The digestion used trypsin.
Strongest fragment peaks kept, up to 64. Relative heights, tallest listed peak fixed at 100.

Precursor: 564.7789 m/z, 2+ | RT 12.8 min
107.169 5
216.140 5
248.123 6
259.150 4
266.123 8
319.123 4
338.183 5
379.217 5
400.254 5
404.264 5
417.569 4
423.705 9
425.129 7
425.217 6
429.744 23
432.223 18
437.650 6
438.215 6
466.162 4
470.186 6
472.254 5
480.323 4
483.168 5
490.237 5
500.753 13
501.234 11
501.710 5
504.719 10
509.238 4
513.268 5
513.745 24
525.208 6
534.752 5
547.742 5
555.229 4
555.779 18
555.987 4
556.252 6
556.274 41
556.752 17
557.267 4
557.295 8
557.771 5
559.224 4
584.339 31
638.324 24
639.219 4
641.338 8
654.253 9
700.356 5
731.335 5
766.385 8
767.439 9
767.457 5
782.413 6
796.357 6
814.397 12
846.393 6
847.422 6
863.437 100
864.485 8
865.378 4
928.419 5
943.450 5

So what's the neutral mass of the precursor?
1127.543 Da. Working: subtract the proton mass 1.00728 from the m/z, then multiply by 2.

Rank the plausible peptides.
QHPQAAASYR
Estimated probability: 99%
Close rivals: none

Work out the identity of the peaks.
338.183: y2, 425.217: y3, 638.324: y6, 766.385: y7, 863.437: y8, 432.223: y8++, 500.753: y9++, 266.123: b2, 423.705: y8-NH3++, 555.779: parent-H2O++, 556.274: parent-NH3++

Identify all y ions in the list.
y2, y3, y6, y7, y8 and y9.